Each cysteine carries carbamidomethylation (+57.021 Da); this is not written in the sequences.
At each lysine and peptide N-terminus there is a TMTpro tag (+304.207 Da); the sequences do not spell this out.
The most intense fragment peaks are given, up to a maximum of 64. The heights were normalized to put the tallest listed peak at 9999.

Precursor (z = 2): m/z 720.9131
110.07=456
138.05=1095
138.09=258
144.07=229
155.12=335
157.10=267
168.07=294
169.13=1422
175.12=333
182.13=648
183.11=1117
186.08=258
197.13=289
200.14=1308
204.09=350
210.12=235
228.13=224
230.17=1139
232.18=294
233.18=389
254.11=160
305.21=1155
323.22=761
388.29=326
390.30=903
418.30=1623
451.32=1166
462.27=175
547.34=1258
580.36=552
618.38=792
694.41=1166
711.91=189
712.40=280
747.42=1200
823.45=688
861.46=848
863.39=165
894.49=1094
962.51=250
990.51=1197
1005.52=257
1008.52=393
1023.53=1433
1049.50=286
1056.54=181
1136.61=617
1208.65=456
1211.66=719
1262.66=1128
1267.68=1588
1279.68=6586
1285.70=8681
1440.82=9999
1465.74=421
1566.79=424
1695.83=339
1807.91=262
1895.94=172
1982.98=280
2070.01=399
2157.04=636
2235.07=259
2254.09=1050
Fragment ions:
1440.82  p
418.30  b1
1023.53  y6
547.34  b2
747.42  b4
990.51  b6
451.32  y1
694.41  y3
305.21  whole tag
894.49  y5
390.30  a1
861.46  b5
618.38  b3
823.45  y4
580.36  y2
712.40  p-NH3 2+
1005.52  y6-H2O
962.51  a6
711.91  p-H2O 2+
Candidate sequences:
* LEAENEK (prob. 60%)
* IEAENEK (prob. 40%)
Neutral mass: 1439.812 Da

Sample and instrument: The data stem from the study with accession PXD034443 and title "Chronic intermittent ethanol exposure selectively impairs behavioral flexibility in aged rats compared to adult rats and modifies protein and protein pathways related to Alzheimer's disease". Sample: Rattus norvegicus. Sample details: material: hippocampus; time: young adult (8 weeks old at start); tmt mix: ethanol gavage and water gavage rats; fraction: 16. Digestion of the proteins employed trypsin. Instrument of acquisition: Q Exactive HF.